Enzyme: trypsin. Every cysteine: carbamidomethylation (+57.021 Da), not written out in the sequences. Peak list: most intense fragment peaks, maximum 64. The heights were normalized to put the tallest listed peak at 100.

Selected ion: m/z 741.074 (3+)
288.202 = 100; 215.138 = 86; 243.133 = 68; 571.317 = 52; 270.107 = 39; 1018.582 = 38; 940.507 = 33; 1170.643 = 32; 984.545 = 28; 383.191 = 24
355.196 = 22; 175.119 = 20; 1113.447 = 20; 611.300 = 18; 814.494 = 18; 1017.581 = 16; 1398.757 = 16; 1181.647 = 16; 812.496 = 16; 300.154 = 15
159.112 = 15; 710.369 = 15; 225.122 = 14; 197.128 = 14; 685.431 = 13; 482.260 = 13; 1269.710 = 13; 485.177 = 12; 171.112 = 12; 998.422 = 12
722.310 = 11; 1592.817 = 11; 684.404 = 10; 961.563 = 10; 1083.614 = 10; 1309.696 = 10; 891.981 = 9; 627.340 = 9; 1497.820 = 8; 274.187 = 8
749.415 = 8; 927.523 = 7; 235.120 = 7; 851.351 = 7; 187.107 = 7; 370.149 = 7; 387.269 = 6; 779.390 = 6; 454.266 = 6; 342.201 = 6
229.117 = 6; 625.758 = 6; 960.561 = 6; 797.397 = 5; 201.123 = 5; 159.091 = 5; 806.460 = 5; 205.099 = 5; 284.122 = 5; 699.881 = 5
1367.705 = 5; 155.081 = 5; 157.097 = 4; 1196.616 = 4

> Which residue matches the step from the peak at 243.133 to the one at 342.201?
Observed 99.068, residue mass 99.068, matched to valine (V).

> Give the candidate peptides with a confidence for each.
EIVPGDIVEVSVGDKIPADIR
Chance of being right: 0.99
Lower-ranked matches: none close

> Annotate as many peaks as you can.
ion	m/z
internal-PG	155.081
internal-VG	157.097
internal-VS-CO	159.112
y(1)	175.119
internal-VS	187.107
internal-VP	197.128
internal-DI-CO	201.123
a(2)	215.138
b(2)-H2O	225.122
internal-DI	229.117
b(2)	243.133
internal-PGD	270.107
internal-PAD	284.122
y(2)	288.202
internal-ADI	300.154
b(3)	342.201
internal-PGDI	383.191
internal-DKIP	454.266
internal-PGDIV	482.260
y(5)	571.317
b(6)	611.300
y(18) 3+	627.340
y(6)	684.404
y(13) 2+	699.881
y(14) 2+	749.415
y(7)	812.496
y(17) 2+	891.981
y(8)	927.523
y(18) 2+	940.507
y(9)	984.545
y(10)	1083.614
y(11)	1170.643
y(12)	1269.710
y(13)	1398.757
y(14)	1497.820